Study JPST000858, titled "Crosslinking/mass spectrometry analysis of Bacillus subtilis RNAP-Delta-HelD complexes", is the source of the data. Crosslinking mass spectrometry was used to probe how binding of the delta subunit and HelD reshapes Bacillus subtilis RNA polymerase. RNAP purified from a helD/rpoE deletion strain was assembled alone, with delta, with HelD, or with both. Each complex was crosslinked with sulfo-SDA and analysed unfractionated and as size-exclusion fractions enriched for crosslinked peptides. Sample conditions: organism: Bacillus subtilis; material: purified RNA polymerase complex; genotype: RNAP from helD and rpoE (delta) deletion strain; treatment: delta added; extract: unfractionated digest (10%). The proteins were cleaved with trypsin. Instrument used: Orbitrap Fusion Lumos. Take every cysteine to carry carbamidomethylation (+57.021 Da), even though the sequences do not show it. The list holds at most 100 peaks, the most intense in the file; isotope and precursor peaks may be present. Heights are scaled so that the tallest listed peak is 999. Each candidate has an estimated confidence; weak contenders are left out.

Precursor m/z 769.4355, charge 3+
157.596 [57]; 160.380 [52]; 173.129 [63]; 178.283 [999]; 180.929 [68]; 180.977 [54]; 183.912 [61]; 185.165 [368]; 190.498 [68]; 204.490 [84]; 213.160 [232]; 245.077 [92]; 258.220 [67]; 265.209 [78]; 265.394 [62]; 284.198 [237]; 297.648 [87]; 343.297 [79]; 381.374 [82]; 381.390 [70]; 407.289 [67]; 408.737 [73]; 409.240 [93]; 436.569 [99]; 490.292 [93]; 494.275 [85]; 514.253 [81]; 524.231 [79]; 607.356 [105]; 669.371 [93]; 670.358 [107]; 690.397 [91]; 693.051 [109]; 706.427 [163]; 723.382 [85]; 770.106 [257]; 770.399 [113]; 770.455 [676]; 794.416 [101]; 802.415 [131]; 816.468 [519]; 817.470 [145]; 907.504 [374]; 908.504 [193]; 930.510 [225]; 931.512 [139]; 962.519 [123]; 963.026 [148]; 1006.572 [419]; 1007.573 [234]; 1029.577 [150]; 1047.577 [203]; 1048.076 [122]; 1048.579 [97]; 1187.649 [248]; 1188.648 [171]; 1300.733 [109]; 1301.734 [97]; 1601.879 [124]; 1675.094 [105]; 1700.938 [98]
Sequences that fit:
  IVAVSHVSNVLGTVNPIKEMAK - 99%
Mods: none | Chemical formula: C102H176N28O30S | Precursor mass error: +0.8 ppm | Matched intensity: 52% | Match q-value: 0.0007 | Observed mass: 2305.285 Da | Order not fixed by the main ion series: I1-V2, S5-H6, S8-N9, G12-T13, P16-K22
Annotated peaks: 816.468 y7, 408.737 y7(2+), 930.510 y8, 1029.577 y9, 1187.649 y11, 1300.733 y12, 962.519 y18(2+), 1047.577 y20(2+), 213.160 b2, 284.198 b3, 607.356 b6, 706.427 b7, 907.504 b9, 1006.572 b10, 185.165 a2, 670.358 internal PIKEMA, 817.470 y7 13C, 908.504 b9 13C, 931.512 y8 13C, 963.026 y18(2+) 13C, 1007.573 b10 13C, 1048.076 y20(2+) 13C, 1048.579 y20(2+) 13C2, 1188.648 y11 13C, 1301.734 y12 13C